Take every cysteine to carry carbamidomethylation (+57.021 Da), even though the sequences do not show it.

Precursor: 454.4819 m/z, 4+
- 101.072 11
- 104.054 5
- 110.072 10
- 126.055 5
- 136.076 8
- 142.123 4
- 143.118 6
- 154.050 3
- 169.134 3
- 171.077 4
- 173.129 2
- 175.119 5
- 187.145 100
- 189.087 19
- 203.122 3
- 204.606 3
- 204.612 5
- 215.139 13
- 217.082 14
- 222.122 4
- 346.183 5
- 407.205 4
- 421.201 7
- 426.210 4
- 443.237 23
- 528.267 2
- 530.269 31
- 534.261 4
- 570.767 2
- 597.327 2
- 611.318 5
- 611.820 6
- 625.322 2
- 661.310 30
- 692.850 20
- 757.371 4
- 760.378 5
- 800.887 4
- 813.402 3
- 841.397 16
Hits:
#1 TLSEYARPHVMSPGNR - 99%
PTMs: none
Molecular formula: C77H123N25O24S
Monoisotopic mass: 1813.8894 Da
Precursor mass error: +5.0 ppm
Matched intensity: 79%
Protein: Atrophin-1 (ATN1, P54259)
Protein positions: 885-900
Protein's organism: Homo sapiens
Observed mass: 1813.898 Da
Order not shown by the fragments: T1-L2, A6-H9, G14-N15
Labelled peaks:
* 175.119 = y(1)
* 346.183 = y(3)
* 443.237 = y(4)
* 222.122 = y(4)^2
* 530.269 = y(5)
* 661.310 = y(6)
* 760.378 = y(7)
* 611.318 = y(11)^2
* 692.850 = y(12)^2
* 757.371 = y(13)^2
* 800.887 = y(14)^2
* 534.261 = y(14)^3
* 215.139 = b(2)
* 528.267 = b(9)^2
* 426.210 = y(4)-NH3
* 187.145 = a(2)
* 189.087 = internal-SE-CO
* 217.082 = internal-SE
* 104.054 = imm. M
* 110.072 = imm. H
* 136.076 = imm. Y
* 611.820 = y(11)^2 13C

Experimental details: Source species: Homo sapiens. Experimental condition: strain: U2OS; material: cells; method: Q Exactive HF; fraction: F2. For digestion, trypsin was used. Precursors were fragmented using HCD.